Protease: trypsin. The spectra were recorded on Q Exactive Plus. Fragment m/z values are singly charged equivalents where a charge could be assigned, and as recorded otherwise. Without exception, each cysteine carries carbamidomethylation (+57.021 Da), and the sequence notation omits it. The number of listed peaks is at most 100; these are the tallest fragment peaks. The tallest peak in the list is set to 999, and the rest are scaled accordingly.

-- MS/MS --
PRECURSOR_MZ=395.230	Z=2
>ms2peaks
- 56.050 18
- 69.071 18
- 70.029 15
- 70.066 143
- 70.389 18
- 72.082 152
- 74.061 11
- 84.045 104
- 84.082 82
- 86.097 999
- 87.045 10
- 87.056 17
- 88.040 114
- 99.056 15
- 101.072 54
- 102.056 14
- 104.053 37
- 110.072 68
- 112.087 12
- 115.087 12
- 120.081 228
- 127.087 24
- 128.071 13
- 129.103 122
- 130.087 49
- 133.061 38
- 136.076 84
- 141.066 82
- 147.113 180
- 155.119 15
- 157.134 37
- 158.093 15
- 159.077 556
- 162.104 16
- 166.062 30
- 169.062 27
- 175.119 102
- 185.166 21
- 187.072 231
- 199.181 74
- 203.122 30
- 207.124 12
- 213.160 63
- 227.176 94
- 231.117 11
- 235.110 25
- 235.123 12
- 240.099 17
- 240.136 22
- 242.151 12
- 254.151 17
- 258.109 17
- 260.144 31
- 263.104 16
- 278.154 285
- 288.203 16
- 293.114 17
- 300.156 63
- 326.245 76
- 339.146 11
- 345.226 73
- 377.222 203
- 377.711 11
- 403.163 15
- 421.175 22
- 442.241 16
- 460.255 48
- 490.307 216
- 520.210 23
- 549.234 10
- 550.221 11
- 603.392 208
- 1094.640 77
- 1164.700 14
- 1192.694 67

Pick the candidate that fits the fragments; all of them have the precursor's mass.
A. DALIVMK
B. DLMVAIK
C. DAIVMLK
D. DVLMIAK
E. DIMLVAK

Candidate A. Matched b and y ion counts: 7 for A, 1 for B, 5 for C, 1 for D and 1 for E.

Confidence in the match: 0.98
Interpreted peaks: imm. V (72.082) | imm. K-NH3 (84.082) | imm. L/I (86.097) | a1 (88.040) | imm. M (104.053) | y1-H2O (129.103) | y1-NH3 (130.087) | y1 (147.113) | a2 (159.077) | b2-H2O (169.062) | internal IV-CO (185.166) | b2 (187.072) | internal LI-CO (199.181) | internal VM-CO (203.122) | internal IV (213.160) | internal LI (227.176) | internal VM (231.117) | y2-H2O (260.144) | y2 (278.154) | b3 (300.156) | internal LIV (326.245) | y3 (377.222) | y4 (490.307) | y5 (603.392)